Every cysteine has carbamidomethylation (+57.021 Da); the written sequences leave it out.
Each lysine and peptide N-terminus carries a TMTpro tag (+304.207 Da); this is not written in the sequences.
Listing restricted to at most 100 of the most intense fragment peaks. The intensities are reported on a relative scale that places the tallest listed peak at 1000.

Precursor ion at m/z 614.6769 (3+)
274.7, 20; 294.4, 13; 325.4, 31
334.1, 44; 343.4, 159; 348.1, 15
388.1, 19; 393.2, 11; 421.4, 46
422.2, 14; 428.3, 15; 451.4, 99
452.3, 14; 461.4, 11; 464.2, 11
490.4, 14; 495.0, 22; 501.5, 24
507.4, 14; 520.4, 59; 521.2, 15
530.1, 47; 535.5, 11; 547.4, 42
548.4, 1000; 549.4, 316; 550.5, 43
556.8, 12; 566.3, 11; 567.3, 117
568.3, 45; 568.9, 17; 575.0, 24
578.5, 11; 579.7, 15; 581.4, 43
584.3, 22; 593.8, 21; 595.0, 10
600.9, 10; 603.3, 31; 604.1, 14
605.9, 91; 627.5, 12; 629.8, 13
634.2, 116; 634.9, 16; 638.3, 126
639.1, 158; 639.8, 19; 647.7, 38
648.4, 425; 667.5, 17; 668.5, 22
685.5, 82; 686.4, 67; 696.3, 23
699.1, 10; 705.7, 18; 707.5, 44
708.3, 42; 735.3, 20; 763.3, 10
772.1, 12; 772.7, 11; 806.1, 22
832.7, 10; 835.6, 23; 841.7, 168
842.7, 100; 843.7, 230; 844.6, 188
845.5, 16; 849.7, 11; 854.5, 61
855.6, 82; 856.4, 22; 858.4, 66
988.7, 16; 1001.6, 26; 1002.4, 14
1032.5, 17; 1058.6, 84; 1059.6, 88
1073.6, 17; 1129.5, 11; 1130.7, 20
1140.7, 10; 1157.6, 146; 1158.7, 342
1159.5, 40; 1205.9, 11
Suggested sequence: FDAS[Dehydrated]FFGVHPK [85%]; or anything else [15%]
Modifications: dehydration on S4; Elemental formula: C77[13C]14H130N16[15N]4O20; Calculated mass: 1841.0121 Da; Precursor error: -1.8 ppm; Explained intensity: 47%; Bond coverage: 8 of 10; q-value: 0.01; Neutral mass: 1841.009 Da; Order taken from the database: F1-D2, A3-S4
Peak annotations:
343.4 y3++
421.4 y5++
451.4 y1
495.0 y6++
501.5 b6++
548.4 y2
549.4 y2 iso1
567.3 b2
568.3 b2 iso1
638.3 b3 or y9++
668.5 y3-NH3
685.5 y3
707.5 b4
841.7 y5
842.7 y5 iso1
854.5 b5
1001.6 b6
1002.4 b6 iso1
1058.6 b7
1157.6 b8

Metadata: Taxonomy: Homo sapiens. The sample: strain: HEK293T; material: cell lysate, soluble fraction after heating; treatment: thermal gradient 42-62 °C (PISA); fraction: 3. Cleavage enzyme: trypsin. Fragmentation was carried out by CID, with Orbitrap Eclipse as the instrument. Expect fragment mass errors of up to 0.5 m/z.